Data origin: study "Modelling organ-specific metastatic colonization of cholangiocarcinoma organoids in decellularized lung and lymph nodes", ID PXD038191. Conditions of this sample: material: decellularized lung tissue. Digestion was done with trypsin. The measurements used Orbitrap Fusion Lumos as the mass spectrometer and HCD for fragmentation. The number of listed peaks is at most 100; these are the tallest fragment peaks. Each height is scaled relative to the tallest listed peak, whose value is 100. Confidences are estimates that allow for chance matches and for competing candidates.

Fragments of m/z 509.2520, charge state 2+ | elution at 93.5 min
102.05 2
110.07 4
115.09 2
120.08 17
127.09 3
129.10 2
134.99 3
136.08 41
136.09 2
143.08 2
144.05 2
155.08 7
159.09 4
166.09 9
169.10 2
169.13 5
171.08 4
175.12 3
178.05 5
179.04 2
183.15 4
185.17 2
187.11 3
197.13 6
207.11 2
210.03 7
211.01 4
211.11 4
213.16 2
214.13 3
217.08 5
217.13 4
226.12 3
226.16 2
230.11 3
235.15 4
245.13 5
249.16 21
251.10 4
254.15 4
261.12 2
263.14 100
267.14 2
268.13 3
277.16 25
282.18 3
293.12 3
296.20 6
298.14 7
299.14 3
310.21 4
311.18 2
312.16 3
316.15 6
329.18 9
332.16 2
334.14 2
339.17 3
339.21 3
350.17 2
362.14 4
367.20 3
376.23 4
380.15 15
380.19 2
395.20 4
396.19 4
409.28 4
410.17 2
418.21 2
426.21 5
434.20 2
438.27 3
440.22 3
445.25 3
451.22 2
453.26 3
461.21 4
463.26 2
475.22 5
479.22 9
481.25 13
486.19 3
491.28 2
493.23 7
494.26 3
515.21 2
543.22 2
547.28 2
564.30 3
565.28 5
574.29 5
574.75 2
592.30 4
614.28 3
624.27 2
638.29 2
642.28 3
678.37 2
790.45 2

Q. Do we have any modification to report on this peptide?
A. Yes. Present: deamidation on Q5.

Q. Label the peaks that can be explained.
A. {"y1": 166.09, "y2": 263.14, "y3": 426.21, "y5": 642.28, "b2": 277.16, "b3": 376.23, "b4": 463.26, "b5": 592.30, "y2-H2O": 245.13, "y5-H2O": 624.27, "b4-H2O": 445.25, "b5-H2O": 574.29, "a2": 249.16, "a5": 564.30, "VS-H2O internal": 169.10, "VS internal": 187.11, "SQ[Deamidated] internal": 217.08, "YP internal": 261.12, "Q[Deamidated]Y internal": 293.12, "VSQ[Deamidated]-H2O internal": 298.14, "VSQ[Deamidated] internal": 316.15, "YVS-H2O internal": 332.16, "YVS internal": 350.17, "SQ[Deamidated]Y-H2O internal": 362.14, "SQ[Deamidated]Y internal": 380.15, "YVSQ[Deamidated] internal": 479.22, "F immonium": 120.08, "Y immonium": 136.08}

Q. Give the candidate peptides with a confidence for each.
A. IYVSQ[Deamidated]YPF, 99%

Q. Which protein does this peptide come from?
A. Fibulin-5 (FBLN5, Q9UBX5), residues 441 to 448.

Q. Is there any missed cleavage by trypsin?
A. None.